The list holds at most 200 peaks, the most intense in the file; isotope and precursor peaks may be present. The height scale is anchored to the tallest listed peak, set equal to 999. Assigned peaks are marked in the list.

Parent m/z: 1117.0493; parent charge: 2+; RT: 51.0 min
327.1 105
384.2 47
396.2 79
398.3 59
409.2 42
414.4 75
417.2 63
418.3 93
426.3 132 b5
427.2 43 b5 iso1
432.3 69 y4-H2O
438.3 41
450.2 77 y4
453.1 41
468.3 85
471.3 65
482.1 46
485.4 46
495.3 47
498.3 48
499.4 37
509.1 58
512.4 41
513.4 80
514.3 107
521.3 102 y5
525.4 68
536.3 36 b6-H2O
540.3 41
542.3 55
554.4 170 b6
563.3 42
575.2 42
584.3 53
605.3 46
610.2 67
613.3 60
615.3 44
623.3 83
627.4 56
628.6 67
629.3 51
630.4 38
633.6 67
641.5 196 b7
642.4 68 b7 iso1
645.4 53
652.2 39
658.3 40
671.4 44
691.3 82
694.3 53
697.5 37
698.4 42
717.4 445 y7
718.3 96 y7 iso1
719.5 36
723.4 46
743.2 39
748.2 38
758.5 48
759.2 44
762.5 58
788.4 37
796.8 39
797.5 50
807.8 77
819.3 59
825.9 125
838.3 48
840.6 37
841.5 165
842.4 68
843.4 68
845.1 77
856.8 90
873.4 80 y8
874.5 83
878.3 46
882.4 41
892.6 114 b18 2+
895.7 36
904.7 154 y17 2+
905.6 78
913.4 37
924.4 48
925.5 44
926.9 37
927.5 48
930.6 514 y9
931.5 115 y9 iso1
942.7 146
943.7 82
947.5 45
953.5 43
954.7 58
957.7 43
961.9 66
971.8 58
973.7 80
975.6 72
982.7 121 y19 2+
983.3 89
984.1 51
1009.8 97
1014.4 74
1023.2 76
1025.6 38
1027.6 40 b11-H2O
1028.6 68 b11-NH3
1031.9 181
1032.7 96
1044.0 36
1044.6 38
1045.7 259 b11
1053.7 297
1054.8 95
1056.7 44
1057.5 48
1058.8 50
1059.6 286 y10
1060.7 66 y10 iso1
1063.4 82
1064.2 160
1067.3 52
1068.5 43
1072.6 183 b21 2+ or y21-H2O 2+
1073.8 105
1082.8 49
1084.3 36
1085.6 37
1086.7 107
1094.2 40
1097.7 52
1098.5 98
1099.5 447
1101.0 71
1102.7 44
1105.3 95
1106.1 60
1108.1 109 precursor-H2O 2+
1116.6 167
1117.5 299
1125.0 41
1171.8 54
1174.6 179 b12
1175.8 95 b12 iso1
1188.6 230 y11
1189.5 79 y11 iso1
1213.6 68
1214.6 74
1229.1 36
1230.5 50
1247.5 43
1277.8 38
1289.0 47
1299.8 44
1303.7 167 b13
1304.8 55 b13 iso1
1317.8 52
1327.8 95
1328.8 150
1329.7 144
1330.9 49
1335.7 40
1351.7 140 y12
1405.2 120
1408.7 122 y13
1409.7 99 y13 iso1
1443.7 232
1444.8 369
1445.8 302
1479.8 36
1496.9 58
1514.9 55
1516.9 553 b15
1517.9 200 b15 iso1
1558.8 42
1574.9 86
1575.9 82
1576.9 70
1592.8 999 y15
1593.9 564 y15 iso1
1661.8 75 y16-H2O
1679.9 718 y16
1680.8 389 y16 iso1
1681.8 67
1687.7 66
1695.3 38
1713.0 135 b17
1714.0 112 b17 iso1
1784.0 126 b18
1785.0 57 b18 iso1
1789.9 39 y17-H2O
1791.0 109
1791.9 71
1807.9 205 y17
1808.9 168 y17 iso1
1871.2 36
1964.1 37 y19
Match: AVVGVQSPSGYEEGRPVASSWA
Assignment confidence: 0.99
Mass error: +1.3 ppm; Protein: GMP reductase (guaB1, A0A9X5LTA2); Protein's organism: Cutibacterium granulosum; Order not shown by the fragments: A1-V3, G4-V5, P8-S9, P16-V17, S19-A22

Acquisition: The sample originates from Cutibacterium granulosum DSM 20700. Proteolysis was carried out with trypsin. Fragment spectra were generated by CID and measured on Orbitrap Fusion Lumos. Fragment m/z values are accurate only to about 0.5.